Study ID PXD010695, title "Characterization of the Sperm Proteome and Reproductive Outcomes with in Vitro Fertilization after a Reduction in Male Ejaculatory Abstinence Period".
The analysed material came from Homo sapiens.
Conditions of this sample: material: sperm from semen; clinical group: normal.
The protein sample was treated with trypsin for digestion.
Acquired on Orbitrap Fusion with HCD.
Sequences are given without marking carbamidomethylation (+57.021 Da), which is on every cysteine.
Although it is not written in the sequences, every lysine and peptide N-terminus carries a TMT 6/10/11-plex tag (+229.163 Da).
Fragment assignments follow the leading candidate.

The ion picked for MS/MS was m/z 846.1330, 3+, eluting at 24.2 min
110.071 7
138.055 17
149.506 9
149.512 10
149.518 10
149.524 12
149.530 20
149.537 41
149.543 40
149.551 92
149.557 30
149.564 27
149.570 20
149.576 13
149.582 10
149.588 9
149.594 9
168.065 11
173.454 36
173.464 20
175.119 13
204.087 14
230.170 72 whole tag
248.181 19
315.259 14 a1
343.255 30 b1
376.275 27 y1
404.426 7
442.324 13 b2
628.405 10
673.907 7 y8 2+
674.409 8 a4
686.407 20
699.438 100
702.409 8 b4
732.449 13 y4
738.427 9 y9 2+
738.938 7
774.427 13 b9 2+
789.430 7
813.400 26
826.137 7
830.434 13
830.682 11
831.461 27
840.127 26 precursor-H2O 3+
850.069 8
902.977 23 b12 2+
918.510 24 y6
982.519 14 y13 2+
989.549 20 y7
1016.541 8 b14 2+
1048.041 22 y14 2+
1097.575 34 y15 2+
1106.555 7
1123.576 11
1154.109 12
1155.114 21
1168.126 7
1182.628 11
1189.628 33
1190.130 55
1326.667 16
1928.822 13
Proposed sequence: IVMEETEEKAGEVQEK
Certainty: almost certain, 99%
Calculated mass: 2535.3711 Da; Cleavages seen: 11 of 15; Neutral mass: 2535.377 Da